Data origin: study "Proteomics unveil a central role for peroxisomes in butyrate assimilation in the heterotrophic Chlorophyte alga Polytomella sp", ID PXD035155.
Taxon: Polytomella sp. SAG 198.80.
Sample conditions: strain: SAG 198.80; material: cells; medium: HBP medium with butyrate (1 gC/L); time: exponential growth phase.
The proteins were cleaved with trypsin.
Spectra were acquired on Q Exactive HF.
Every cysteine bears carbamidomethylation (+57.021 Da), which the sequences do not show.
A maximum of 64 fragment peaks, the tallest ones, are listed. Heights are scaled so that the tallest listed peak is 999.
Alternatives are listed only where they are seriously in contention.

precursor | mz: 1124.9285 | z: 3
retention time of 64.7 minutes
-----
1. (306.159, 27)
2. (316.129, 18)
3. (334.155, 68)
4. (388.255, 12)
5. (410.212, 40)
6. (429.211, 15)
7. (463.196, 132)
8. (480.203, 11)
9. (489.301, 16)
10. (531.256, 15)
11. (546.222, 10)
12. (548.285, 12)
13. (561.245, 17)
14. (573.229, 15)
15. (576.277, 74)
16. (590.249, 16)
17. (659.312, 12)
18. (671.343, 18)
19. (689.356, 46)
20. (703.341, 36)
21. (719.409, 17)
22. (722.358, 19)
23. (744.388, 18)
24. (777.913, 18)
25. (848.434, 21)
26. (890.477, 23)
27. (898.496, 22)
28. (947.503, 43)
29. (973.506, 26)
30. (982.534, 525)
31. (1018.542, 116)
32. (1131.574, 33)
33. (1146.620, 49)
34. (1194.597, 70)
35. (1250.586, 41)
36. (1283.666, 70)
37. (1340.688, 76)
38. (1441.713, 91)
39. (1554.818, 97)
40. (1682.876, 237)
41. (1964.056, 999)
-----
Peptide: FWELLQTNTYIPALGALTGHQAVEMVTAGLK - 0.99
Share of listed intensity explained: 83%
Protein: isocitrate lyase (PPAR00522_LOCUS6380, A0A7S0UV70)
Order not fixed by the main ion series: F1-W2, Q6-I11, P12-A13, G15-A16, L17-T18, A22-E24, M25-V26, A28-K31
Ion assignments:
y20 1964.056
y20^2+ 982.534
y17 1682.876
b3 463.196
y10 1018.542
y15 1554.818
y13 1340.688
b4 576.277
y12 1283.666
b2 334.155
y11 1146.620
b5 689.356
a2 306.159
y18^2+ 898.496
internal WE 316.129
y15^2+ 777.913
b5-18 671.343
y7 719.409
y5 489.301
internal WEL 429.211
a4 548.285
y4 388.255
internal TNTY 480.203